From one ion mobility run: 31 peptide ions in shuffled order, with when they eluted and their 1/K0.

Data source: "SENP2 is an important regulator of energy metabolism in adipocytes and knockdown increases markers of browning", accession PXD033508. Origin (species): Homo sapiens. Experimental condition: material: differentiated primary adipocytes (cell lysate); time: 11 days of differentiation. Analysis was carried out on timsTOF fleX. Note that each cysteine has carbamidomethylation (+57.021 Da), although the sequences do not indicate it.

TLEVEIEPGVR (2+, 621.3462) RT 30.6 min; 1/K0 = 0.906
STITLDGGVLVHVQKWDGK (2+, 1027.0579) RT 42.2 min; 1/K0 = 1.268
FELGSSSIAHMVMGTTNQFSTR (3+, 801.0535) RT 60.7 min; 1/K0 = 0.905
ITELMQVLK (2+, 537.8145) RT 43.5 min; 1/K0 = 0.837
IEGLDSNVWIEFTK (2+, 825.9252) RT 66.5 min; 1/K0 = 1.028
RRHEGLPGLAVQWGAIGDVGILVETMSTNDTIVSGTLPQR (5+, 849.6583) RT 79.5 min; 1/K0 = 1.109
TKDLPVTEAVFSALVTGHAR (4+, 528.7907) RT 60.2 min; 1/K0 = 0.820
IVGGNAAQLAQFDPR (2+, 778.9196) RT 35.7 min; 1/K0 = 1.038
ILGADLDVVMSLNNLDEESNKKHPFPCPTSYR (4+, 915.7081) RT 58.6 min; 1/K0 = 0.998
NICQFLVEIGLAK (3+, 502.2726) RT 80.0 min; 1/K0 = 0.766
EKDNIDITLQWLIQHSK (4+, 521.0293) RT 66.0 min; 1/K0 = 0.804
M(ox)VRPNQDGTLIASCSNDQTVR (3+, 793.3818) RT 13.0 min; 1/K0 = 0.998
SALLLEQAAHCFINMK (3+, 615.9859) RT 66.5 min; 1/K0 = 0.863
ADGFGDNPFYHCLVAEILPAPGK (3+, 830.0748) RT 78.0 min; 1/K0 = 0.946
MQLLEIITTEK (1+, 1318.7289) RT 58.1 min; 1/K0 = 1.546
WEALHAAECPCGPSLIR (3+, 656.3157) RT 35.7 min; 1/K0 = 0.805
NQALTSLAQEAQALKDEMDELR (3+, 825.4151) RT 78.0 min; 1/K0 = 1.017
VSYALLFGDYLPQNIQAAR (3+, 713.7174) RT 75.4 min; 1/K0 = 0.938
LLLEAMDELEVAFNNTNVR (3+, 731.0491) RT 80.0 min; 1/K0 = 0.979
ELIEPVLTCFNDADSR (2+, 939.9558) RT 52.4 min; 1/K0 = 1.105
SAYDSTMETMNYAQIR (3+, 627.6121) RT 37.4 min; 1/K0 = 0.883
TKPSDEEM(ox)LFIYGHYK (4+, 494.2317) RT 31.1 min; 1/K0 = 0.757
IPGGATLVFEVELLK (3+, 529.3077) RT 77.8 min; 1/K0 = 0.770
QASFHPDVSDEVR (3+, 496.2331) RT 14.7 min; 1/K0 = 0.825
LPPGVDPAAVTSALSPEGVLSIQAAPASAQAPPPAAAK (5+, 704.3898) RT 66.8 min; 1/K0 = 1.027
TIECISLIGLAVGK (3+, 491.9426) RT 63.7 min; 1/K0 = 0.781
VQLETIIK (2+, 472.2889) RT 30.7 min; 1/K0 = 0.803
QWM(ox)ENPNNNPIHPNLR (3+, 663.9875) RT 21.3 min; 1/K0 = 0.901
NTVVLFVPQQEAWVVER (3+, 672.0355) RT 62.3 min; 1/K0 = 0.893
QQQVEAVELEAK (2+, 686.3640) RT 17.0 min; 1/K0 = 0.942
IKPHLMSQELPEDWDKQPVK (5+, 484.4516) RT 28.3 min; 1/K0 = 0.822